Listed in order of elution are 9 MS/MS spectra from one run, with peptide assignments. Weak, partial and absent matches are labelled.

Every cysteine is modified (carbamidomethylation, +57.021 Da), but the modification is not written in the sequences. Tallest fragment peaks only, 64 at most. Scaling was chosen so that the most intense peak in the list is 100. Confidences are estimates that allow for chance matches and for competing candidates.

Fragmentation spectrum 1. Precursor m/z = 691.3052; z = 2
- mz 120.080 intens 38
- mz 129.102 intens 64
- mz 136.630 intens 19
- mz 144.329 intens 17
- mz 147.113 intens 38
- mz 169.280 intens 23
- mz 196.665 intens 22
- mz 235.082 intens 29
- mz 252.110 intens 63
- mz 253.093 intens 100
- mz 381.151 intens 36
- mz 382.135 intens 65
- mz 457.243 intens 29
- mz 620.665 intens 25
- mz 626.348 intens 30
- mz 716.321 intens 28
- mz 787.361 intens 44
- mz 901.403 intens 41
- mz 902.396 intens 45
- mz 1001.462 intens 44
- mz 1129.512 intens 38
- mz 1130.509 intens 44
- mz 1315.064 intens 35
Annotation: 147.113 is y1, 457.243 is y3, 716.321 is y6, 787.361 is y7, 902.396 is y8, 1001.462 is y9, 1130.509 is y10, 252.110 is b2, 381.151 is b3, 129.102 is y1-H2O, 235.082 is b2-NH3, 120.080 is imm F
Best candidate: NHEVN[+0.9840]ASGDFYK, probability 95%

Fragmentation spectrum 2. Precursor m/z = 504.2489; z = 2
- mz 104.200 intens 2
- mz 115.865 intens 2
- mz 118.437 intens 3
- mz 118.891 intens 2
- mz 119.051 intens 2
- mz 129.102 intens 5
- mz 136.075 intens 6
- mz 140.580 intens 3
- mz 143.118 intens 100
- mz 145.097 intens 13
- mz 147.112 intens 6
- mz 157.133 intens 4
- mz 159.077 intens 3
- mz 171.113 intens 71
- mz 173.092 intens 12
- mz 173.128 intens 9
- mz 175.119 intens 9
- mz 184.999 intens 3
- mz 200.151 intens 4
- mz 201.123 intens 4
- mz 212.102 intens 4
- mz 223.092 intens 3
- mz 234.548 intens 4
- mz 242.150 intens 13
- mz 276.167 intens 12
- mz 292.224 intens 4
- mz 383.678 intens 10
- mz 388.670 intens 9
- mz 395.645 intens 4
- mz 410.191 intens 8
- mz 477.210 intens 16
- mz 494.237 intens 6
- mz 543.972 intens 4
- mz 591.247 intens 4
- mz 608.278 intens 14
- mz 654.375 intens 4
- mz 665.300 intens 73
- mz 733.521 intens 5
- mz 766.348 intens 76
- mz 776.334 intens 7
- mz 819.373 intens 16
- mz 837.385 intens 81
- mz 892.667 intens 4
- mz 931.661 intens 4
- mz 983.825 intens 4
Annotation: 175.119 is y1, 276.167 is y2, 494.237 is y3, 608.278 is y4, 665.300 is y5, 766.348 is y6, 383.678 is y6^2, 837.385 is y7, 171.113 is b2, 242.150 is b3, 477.210 is y3-NH3, 591.247 is y4-NH3, 819.373 is y7-H2O, 410.191 is y7-H2O^2, 143.118 is a2, 145.097 is AT-CO internal, 159.077 is TG internal, 173.092 is AT internal
Best candidate: GLATGNW[+31.9898]TR, probability 90%

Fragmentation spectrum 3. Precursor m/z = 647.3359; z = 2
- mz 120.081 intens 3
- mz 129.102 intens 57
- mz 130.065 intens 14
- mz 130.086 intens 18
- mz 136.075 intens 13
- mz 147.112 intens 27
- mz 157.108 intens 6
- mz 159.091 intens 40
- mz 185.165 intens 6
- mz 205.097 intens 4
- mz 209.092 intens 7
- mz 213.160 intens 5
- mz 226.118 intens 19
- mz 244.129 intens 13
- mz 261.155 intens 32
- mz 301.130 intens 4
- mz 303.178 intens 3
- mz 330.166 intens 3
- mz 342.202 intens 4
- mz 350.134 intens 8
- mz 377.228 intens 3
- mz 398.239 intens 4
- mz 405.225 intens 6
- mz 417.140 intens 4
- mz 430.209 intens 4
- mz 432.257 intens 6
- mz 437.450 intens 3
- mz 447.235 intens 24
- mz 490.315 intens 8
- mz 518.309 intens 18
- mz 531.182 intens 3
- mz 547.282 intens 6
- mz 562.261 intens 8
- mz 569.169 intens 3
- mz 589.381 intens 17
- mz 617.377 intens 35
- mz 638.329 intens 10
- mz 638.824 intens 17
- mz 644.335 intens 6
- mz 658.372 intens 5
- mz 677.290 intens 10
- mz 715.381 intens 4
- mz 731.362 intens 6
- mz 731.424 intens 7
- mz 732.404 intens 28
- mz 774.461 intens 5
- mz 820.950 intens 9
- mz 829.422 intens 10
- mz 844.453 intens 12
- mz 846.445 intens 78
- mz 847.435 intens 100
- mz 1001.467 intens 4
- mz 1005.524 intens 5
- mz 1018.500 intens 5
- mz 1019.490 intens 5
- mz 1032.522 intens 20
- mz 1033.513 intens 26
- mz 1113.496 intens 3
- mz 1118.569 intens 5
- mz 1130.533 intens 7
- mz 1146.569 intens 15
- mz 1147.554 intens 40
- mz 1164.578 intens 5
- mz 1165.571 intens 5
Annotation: 147.112 is y1, 261.155 is y2, 447.235 is y3, 562.261 is y4, 677.290 is y5, 405.225 is b3, 518.309 is b4, 617.377 is b5, 732.404 is b6, 847.435 is b7, 1033.513 is b8, 1147.554 is b9, 129.102 is y1-H2O, 130.086 is y1-NH3, 244.129 is y2-NH3, 430.209 is y3-NH3, 1018.500 is y8-H2O, 1019.490 is y8-NH3, 715.381 is b6-NH3, 829.422 is b7-H2O, 1130.533 is b9-NH3, 377.228 is a3, 490.315 is a4, 589.381 is a5, 638.329 is precursor-H2O^2, 638.824 is precursor-NH3^2, 185.165 is LV-CO internal, 213.160 is LV internal, 301.130 is WN internal, 417.140 is N[+0.9840]DW internal, 531.182 is N[+0.9840]DWN internal, 120.081 is imm F, 159.091 is imm W
Best candidate: RTFLVN[+0.9840]DWNK, probability 99%

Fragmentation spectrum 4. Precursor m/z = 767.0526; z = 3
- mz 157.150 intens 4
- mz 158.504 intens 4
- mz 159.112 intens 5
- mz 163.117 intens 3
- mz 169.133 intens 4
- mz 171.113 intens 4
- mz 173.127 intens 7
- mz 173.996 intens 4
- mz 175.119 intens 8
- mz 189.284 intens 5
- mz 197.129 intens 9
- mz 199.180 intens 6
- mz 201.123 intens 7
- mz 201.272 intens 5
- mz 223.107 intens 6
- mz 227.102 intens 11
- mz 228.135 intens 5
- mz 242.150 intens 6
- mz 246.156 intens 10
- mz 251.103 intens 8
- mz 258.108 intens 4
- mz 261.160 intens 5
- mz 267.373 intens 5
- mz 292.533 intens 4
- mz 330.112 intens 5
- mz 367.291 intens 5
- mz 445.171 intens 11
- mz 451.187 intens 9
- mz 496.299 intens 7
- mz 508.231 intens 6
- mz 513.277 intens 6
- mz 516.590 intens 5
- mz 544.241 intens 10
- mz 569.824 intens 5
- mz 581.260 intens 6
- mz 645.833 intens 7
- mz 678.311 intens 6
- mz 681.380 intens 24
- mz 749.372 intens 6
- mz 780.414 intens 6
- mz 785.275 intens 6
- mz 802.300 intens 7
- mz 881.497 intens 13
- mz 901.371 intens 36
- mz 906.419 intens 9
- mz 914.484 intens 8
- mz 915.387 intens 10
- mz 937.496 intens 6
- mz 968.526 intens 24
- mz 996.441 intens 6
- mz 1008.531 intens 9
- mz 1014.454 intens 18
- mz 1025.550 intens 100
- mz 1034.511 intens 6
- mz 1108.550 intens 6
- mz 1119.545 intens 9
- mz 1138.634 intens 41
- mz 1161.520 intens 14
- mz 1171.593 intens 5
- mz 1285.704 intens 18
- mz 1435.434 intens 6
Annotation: 175.119 is y1, 246.156 is y2, 496.299 is y4, 681.380 is y6, 881.497 is y8, 968.526 is y9, 1025.550 is y10, 513.277 is y10^2, 1138.634 is y11, 569.824 is y11^2, 1285.704 is y12, 197.129 is b2, 544.241 is b4, 901.371 is b7, 1014.454 is b8, 1161.520 is b9, 1008.531 is y10-NH3, 996.441 is b8-H2O, 169.133 is a2, 171.113 is IG internal, 173.127 is SL-CO internal, 201.123 is SL internal, 227.102 is PE internal, 228.135 is NL internal, 261.160 is LF internal, 445.171 is PEW[+31.9898] internal, 802.300 is PEW[+31.9898]ENN internal
Best candidate: VPEW[+31.9898]ENNLFIGSLSGQHIAR, probability 85%

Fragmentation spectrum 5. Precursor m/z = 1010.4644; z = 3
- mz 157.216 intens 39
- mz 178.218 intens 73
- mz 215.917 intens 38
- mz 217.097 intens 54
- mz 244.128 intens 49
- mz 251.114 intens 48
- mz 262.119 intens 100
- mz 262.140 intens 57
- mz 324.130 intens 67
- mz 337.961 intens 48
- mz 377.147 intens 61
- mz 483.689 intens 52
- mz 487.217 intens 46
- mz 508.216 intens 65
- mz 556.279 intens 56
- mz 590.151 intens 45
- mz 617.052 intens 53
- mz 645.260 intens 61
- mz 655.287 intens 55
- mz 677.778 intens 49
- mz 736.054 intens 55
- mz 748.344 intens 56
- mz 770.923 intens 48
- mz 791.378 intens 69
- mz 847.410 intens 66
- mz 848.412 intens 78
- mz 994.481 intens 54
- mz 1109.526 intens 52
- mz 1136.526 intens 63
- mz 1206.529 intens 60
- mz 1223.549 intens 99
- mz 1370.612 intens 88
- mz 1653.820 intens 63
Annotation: 262.140 is y2, 748.344 is y6, 847.410 is y7, 994.481 is y8, 1223.549 is y10, 1370.612 is y11, 262.119 is b2, 377.147 is b3, 244.128 is y2-H2O, 1206.529 is y10-NH3, 645.260 is b6-NH3, 324.130 is HAD internal, 487.217 is NKED internal, 508.216 is PSHAD internal, 848.412 is y7 isotope
Best candidate: FNN[+0.9840]GDIPSHADFVEIFDNFVNKEDDK isolated at M+2, probability 85%

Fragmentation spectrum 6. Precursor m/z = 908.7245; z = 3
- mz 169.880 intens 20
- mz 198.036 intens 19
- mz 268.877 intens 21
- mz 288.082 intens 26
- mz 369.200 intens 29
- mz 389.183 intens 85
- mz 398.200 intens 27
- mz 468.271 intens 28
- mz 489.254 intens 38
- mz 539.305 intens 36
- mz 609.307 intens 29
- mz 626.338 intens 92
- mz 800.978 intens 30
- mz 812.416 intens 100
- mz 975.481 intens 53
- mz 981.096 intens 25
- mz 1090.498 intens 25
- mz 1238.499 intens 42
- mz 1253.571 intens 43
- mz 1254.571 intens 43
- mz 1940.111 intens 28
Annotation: 369.200 is y3, 468.271 is y4, 539.305 is y5, 626.338 is y6, 812.416 is y7, 975.481 is y8, 1090.498 is y9, 1253.571 is y10, 288.082 is b3, 1238.499 is b12, 609.307 is y6-NH3, 398.200 is y7-NH3^2, 1254.571 is y10 isotope
Best candidate: DN[+0.9840]GALDAHWGAEMTYDYWSAVHGR isolated at M+1, probability 90%

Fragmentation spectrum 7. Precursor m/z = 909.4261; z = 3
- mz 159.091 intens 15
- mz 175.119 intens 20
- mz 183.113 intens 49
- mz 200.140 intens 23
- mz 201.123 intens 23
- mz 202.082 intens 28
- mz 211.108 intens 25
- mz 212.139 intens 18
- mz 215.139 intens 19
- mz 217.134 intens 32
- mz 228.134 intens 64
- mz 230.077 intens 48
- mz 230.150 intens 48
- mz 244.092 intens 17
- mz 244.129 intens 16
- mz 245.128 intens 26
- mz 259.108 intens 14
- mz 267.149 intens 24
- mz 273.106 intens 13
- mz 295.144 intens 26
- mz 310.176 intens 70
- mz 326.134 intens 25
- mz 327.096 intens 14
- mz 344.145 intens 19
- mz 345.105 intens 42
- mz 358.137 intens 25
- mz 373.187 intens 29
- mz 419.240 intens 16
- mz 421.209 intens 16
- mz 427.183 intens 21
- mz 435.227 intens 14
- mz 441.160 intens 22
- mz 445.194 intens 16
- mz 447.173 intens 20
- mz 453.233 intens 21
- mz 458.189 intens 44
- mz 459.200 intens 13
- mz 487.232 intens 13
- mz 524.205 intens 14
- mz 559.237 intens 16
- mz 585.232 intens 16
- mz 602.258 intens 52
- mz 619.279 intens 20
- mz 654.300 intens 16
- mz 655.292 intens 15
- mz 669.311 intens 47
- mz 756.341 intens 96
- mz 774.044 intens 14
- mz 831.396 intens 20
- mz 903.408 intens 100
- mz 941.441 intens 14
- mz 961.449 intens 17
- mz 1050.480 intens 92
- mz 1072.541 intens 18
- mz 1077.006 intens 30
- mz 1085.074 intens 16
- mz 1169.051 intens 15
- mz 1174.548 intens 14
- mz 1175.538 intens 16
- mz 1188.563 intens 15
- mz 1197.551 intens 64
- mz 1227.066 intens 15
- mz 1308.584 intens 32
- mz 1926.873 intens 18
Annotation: 310.176 is y2, 453.233 is y3, 669.311 is y5, 756.341 is y6, 903.408 is y7, 1050.480 is y8, 1197.551 is y9, 1926.873 is y15, 228.134 is b2, 458.189 is b4, 435.227 is y3-H2O, 1308.584 is y10-NH3, 211.108 is b2-NH3, 326.134 is b3-NH3, 441.160 is b4-NH3, 655.292 is b6-NH3, 200.140 is a2, 202.082 is ND-CO internal, 212.139 is TK-H2O internal, 215.139 is LT internal, 217.134 is PF-CO internal, 230.077 is ND internal, 230.150 is TK internal, 244.092 is DQ internal, 245.128 is PF internal, 267.149 is FF-CO internal, 273.106 is EE[+14.0157] internal, 295.144 is FF internal, 344.145 is DDL internal, 345.105 is NDD internal, 358.137 is QND internal, 373.187 is PFQ internal, 445.194 is DDLT internal, 447.173 is SSEE[+14.0157] internal, 487.232 is PFQN internal, 602.258 is PFQND internal
Best candidate: LNDDLTKPFQNDQFFFSSEE[+14.0157]YK, probability 35%

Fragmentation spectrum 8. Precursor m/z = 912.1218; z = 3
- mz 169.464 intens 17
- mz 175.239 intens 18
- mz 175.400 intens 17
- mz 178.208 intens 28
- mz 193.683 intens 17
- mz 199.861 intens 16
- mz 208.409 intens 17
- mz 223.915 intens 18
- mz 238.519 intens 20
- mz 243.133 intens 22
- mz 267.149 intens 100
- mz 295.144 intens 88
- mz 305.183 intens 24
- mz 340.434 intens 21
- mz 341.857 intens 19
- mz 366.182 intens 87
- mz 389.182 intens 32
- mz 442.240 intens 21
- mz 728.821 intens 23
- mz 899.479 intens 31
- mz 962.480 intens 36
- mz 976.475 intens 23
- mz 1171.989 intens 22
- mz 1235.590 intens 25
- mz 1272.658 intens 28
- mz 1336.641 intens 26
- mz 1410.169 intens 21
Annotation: 305.183 is y3, 442.240 is y4, 962.480 is y8, 1336.641 is y12, 295.144 is b2, 366.182 is b3, 1272.658 is y12-CH4SO, 976.475 is y18-NH3^2, 267.149 is a2, 243.133 is LE internal
Best candidate: FFALEGTFTSPTVTTATP[+15.9949]FM[+15.9949]IHTGK, probability 35%

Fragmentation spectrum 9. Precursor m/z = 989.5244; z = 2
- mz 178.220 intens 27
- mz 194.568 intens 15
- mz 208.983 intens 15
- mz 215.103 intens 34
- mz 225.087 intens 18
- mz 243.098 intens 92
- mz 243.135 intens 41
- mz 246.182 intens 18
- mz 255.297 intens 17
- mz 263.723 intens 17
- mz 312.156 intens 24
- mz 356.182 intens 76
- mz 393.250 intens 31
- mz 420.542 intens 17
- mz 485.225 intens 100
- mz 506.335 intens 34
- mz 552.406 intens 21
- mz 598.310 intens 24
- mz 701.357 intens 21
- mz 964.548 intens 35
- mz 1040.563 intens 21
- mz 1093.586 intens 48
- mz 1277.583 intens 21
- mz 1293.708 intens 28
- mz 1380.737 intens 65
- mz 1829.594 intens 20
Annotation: 246.182 is y2, 393.250 is y3, 506.335 is y4, 964.548 is y9, 1093.586 is y10, 1293.708 is y12, 1380.737 is y13, 243.098 is b2, 356.182 is b3, 485.225 is b4, 598.310 is b5, 225.087 is b2-H2O, 215.103 is a2, 243.135 is EL internal
Best candidate: [+42.0106]-AELEISSIESGSQVLFVK, probability 90%

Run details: Species of origin: Flavobacterium johnsoniae UW101. Sample details: strain: UW101; extract: SDS-PAGE gel bands, trypsin digest. Digest: trypsin. What were the spectra measured on? Orbitrap Fusion Lumos.